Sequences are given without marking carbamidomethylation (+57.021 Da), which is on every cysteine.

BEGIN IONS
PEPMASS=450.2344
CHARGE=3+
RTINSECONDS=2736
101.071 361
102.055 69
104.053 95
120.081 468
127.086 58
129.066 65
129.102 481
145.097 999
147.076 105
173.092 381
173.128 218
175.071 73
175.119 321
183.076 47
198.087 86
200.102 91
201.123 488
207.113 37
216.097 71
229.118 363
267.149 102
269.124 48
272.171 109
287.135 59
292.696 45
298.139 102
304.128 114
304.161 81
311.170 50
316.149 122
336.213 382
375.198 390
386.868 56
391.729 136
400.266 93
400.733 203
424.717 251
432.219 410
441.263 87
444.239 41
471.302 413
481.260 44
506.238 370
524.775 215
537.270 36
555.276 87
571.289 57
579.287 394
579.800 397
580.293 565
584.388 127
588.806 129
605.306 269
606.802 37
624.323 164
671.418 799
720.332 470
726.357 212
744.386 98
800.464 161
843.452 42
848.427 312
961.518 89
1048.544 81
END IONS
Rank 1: TAQSIKDVMAER [confident]
Mods: none
Molecular formula: C55H97N17O20S
Monoisotopic mass: 1347.6816 Da
Matched intensity: 54%
Bonds covered: 11 of 11
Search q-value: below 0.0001
Neutral mass: 1347.681 Da
Ions assigned: 101.071 (Q immonium), 102.055 (E immonium), 104.053 (M immonium), 145.097 (a2), 173.092 (b2), 173.128 (int SI-CO), 175.119 (y1), 198.087 (int QS-H2O), 200.102 (int AQ), 201.123 (int SI), 216.097 (int QS), 287.135 (y2-NH3), 304.161 (y2), 375.198 (y3), 424.717 (y7 2+), 481.260 (y8 2+), 506.238 (y4), 524.775 (y9 2+), 579.800 (y10-H2O 2+), 580.293 (y10-NH3 2+), 588.806 (y10 2+), 605.306 (y5), 624.323 (y11 2+), 720.332 (y6), 744.386 (b7), 843.452 (b8), 848.427 (y7), 961.518 (y8), 1048.544 (y9)

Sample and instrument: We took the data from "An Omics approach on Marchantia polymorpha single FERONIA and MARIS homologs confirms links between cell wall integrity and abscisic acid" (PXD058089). In terms of species, the sample is from Marchantia polymorpha. Conditions of this sample: run type: fraction series; material: thallus with rhizoids; pooled conditions: Tak-1, Tak-2, Mpfer-1, Mpmri-1; extract: strong cation exchange fractionation; fraction: SCX fraction 8. Digestion was done with trypsin. Run on Q Exactive Plus, fragmented with HCD.